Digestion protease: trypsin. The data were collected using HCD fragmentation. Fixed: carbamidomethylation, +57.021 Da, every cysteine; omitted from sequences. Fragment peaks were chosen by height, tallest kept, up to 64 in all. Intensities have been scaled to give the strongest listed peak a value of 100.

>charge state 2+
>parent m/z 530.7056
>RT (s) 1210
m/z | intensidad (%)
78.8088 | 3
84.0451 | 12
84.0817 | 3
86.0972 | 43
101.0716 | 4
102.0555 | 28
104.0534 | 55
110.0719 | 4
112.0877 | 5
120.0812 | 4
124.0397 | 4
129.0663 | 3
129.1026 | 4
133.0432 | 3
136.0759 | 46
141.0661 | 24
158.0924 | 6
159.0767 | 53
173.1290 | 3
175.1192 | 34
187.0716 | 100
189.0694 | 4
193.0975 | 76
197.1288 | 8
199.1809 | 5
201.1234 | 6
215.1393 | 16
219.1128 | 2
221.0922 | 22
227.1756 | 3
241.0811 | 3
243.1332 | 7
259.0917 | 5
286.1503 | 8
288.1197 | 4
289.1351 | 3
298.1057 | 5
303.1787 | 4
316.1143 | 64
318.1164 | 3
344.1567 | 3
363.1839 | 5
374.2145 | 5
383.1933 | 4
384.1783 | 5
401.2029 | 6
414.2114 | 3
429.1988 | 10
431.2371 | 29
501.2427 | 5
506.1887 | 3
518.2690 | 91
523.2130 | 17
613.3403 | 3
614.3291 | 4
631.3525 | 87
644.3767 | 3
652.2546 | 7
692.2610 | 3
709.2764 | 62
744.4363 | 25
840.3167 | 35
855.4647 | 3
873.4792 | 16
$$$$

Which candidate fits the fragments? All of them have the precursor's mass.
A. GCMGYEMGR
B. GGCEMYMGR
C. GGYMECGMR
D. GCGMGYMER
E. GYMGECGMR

Candidate E.

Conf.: confident
Matched peaks: a2 193.0975, y6 709.2764, imm. M 104.0534, imm. Y 136.0759, y7 840.3167, y1 175.1192, imm. E 102.0555, b2 221.0922, y4 523.2130, imm. E-18 84.0451, y5 652.2546, y1-17 158.0924, y3 363.1839, imm. R-17 112.0877, y5-17^2 318.1164, y4-17 506.1887, imm. C(cam) 133.0432, y2-17 289.1351